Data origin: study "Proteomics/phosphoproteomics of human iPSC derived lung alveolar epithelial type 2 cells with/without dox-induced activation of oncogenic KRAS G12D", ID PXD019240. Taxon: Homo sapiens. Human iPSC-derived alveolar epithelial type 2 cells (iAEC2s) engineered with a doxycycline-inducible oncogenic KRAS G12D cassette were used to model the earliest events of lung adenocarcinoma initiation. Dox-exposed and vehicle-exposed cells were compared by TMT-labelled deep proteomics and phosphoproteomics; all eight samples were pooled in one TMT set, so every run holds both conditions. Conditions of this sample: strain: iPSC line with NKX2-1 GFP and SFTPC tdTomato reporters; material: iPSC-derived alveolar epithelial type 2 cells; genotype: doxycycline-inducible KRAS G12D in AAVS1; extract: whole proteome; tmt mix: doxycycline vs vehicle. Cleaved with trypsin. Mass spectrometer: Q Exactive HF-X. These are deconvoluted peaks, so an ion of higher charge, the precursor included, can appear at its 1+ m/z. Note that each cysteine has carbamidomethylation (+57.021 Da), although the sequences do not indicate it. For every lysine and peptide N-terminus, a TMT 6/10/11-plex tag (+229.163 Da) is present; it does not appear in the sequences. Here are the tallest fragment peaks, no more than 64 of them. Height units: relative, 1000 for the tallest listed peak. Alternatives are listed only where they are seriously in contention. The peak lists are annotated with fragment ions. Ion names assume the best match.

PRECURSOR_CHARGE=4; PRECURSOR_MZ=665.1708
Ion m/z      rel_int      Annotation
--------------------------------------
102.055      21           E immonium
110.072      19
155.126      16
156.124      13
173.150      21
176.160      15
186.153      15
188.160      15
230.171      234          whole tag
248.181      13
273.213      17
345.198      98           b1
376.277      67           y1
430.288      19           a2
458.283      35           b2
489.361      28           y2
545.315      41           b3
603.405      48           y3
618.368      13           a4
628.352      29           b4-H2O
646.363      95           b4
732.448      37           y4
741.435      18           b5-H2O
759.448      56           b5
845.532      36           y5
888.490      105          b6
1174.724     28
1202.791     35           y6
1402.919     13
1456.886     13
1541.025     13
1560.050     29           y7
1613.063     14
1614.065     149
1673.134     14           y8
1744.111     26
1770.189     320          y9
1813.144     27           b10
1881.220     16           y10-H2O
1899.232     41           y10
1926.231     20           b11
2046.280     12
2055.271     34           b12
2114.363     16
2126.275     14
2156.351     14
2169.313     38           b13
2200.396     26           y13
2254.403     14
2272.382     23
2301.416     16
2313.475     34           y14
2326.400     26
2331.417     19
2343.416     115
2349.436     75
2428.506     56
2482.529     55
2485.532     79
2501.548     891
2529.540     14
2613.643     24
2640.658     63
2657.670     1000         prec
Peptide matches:
#1 DLSTIEPLKKLENLK [99%]
Formula: C110[13C]16H217N23[15N]4O33; Precursor mass error: -0.4 ppm; Share of listed intensity explained: 58%; Cleavages seen: 14 of 14; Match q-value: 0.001; Source protein: Acidic leucine-rich nuclear phosphoprotein 32 family member A (ANP32A, P39687); Residues whose order the peaks leave open: none